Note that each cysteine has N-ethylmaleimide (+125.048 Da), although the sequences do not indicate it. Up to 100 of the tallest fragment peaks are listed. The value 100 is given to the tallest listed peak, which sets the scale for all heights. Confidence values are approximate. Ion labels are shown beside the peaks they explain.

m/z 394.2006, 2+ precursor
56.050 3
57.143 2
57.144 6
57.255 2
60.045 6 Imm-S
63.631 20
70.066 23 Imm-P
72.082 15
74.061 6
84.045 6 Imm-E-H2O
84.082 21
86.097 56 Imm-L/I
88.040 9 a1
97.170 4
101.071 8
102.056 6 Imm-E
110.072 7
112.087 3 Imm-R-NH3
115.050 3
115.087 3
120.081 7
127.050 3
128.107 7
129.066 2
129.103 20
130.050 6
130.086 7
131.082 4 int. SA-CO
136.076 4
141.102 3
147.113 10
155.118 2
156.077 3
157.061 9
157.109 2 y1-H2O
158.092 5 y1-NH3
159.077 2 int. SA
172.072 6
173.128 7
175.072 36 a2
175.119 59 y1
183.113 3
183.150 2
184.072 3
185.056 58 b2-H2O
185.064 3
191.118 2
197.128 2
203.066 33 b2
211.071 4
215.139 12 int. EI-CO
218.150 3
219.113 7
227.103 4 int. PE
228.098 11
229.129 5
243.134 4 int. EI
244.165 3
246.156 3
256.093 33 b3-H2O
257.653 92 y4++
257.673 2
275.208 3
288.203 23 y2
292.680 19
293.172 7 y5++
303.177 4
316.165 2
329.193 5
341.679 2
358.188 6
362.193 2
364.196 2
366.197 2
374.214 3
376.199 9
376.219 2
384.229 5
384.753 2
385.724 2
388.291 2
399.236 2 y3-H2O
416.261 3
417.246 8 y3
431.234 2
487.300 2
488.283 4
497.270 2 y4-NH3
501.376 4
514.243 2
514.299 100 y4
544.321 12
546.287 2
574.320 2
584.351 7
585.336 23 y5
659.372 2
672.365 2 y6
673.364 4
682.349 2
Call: DSAPEIR, probability 0.99
PTMs: none
Error: -0.7 ppm
Explained intensity: 63%
Bonds covered: 6 of 6
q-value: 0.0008
Source protein: Proteasome-associated protein ECM29 homolog (CG8858, Q9V677)
Position in protein: 1867-1873
Species: Drosophila melanogaster
Residues the ladder does not order: none

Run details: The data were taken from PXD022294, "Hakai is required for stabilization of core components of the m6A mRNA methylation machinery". The sample under study is from Drosophila melanogaster. Sample details: strain: S2R+; material: cells; genotype: control knockdown (lacZ dsRNA). Peptides were produced with trypsin as the protease. The instrument in this experiment was Q Exactive Plus; ions were fragmented by HCD.